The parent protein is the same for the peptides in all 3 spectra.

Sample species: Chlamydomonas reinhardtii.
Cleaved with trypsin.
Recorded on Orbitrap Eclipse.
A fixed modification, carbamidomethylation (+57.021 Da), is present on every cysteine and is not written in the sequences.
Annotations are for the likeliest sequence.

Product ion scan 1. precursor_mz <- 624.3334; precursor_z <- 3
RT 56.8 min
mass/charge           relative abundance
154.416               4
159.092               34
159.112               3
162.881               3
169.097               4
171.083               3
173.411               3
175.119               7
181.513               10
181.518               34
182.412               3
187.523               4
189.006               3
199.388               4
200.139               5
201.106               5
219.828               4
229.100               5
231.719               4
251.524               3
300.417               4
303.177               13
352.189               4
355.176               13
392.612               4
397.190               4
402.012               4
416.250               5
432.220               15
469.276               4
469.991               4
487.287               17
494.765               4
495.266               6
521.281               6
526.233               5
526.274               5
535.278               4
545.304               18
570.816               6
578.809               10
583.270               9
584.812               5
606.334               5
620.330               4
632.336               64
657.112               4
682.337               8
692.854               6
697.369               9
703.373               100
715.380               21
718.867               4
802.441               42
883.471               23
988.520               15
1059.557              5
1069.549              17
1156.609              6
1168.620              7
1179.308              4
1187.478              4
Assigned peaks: 159.092 = immonium W | 169.097 = PA internal | 175.119 = y1 | 200.139 = b2 | 201.106 = PM-28 internal | 229.100 = PM internal | 303.177 = y2 | 352.189 = y6^2+ | 355.176 = PAW internal | 397.190 = PMPA internal | 416.250 = KTSV internal | 432.220 = y3 | 469.276 = b5-18 | 487.287 = b5 | 494.765 = y8^2+ | 521.281 = y9-18^2+ | 526.274 = b10-18^2+ | 535.278 = b10^2+ | 545.304 = y4 | 578.809 = y10^2+ | 583.270 = PMPAW internal | 584.812 = b11^2+ | 620.330 = b12^2+ | 632.336 = y5 | 682.337 = PMPAWV internal | 692.854 = y12^2+ | 697.369 = b7-18 | 703.373 = y6 | 715.380 = b7 | 802.441 = y7 | 883.471 = b9 | 988.520 = y8 | 1059.557 = y9 | 1069.549 = b10 | 1156.609 = y10 | 1168.620 = b11
What it could be: {"AKTSVPMPAWVASLEQR": "99%"}

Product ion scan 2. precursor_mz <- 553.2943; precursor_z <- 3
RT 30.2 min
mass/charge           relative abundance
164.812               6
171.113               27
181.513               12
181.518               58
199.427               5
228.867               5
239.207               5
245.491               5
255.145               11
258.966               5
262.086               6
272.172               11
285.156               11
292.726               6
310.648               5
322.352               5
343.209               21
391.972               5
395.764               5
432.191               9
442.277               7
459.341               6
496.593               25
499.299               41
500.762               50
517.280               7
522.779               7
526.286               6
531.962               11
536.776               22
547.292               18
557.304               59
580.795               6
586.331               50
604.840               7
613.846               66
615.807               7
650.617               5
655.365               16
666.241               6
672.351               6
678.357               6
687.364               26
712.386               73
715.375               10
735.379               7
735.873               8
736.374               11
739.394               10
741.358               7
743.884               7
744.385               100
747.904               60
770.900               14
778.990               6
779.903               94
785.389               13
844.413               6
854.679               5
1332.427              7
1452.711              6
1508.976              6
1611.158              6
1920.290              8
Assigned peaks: 171.113 = b2 | 255.145 = y2-17 | 262.086 = NM[Oxidation] internal | 272.172 = y2 | 285.156 = b3 | 343.209 = y3 | 432.191 = b4 | 442.277 = y4 | 496.593 = y13^3+ | 499.299 = y5 | 500.762 = y9^2+ | 531.962 = p-64^3+ | 536.776 = b9^2+ | 547.292 = p-18^3+ | 557.304 = y10^2+ | 586.331 = y6 | 604.840 = y11-18^2+ | 613.846 = y11^2+ | 655.365 = y12-64^2+ | 678.357 = y12-18^2+ | 687.364 = y12^2+ | 712.386 = y13-64^2+ | 715.375 = y7 | 735.379 = y13-18^2+ | 735.873 = y13-17^2+ | 736.374 = y13-17^2+ M+1 | 744.385 = y13^2+ | 747.904 = y14-64^2+ | 770.900 = y14-18^2+ | 779.903 = y14^2+ | 844.413 = y8
What it could be: {"VANM[Oxidation]LIREESGVAPR": "99%"}

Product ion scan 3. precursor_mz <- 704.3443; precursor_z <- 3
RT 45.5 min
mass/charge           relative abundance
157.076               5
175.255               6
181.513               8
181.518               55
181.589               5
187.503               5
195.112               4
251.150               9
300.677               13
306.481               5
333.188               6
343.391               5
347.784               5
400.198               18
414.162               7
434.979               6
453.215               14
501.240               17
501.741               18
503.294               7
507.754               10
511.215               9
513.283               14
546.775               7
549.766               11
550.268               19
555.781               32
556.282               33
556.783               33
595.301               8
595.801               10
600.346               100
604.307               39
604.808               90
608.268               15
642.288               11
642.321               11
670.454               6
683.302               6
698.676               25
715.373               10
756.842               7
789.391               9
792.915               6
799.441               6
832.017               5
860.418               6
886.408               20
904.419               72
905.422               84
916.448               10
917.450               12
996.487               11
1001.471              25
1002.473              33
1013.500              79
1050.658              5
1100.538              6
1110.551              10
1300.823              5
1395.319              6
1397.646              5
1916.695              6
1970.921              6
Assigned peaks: 195.112 = PP internal | 251.150 = HL internal | 300.677 = y6^2+ | 333.188 = y3 | 400.198 = b3 | 414.162 = PSND internal | 501.240 = b8^2+ | 501.741 = b8^2+ M+1 | 503.294 = y5 | 511.215 = PPSND internal | 513.283 = b4 | 546.775 = y11-18^2+ | 549.766 = b9^2+ | 555.781 = y11^2+ | 556.282 = y11^2+ M+1 | 556.783 = y11^2+ M+2 | 595.301 = y12-18^2+ | 595.801 = y12-18^2+ M+1 | 600.346 = y6 | 604.307 = y12^2+ | 608.268 = PPPSND internal | 642.321 = b5 | 698.676 = p-17^3+ | 715.373 = y7 | 789.391 = b6 | 886.408 = b7-18 | 904.419 = b7 | 916.448 = y9 | 1001.471 = b8 | 1013.500 = y10 | 1110.551 = y11
What it could be: {"VYHLEFDPPPSNDPGLSAR": "99%"}

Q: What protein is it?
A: Central pair complex 1 (CPC1, Q6J4H1).